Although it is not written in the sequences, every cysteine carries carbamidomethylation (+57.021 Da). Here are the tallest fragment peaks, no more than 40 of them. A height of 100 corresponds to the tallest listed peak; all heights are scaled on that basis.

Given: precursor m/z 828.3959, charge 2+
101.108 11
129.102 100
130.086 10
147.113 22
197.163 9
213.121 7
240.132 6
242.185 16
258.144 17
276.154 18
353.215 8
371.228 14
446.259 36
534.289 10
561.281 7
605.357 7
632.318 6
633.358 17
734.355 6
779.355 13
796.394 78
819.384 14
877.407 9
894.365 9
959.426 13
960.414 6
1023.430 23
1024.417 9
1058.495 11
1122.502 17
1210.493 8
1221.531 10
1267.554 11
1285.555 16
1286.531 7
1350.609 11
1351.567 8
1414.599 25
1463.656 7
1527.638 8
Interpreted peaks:
147.113: y1
276.154: y2
446.259: y4
561.281: y5
632.318: y6
779.355: y7
1023.430: y9
1122.502: y10
1285.555: y11
1414.599: y12
242.185: b2
371.228: b3
534.289: b4
633.358: b5
1267.554: b11
129.102: y1-18
130.086: y1-17
258.144: y2-18
959.426: y9-64
1058.495: y10-64
1350.609: y12-64
353.215: b3-18
101.108: a1
796.394: precursor-64^2
819.384: precursor-18^2
Ranked matches:
1) KLEYVEDM[Oxidation]ADGIEK - 0.99
PTMs: oxidation on M8
Theoretical neutral mass: 1654.7760 Da
Explained intensity: 82%
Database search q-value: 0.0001
Observed mass: 1654.777 Da
Stretches of unproven order: K1-L2, E6-D7

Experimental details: Species of origin: Marchantia polymorpha. The sample: run type: fraction series; material: thallus with rhizoids; pooled conditions: Tak-1, Tak-2, Mpfer-1, Mpmri-1; extract: strong cation exchange fractionation; fraction: SCX fraction 7. The digest was prepared with trypsin. Spectra were acquired by HCD fragmentation; the instrument was Q Exactive Plus.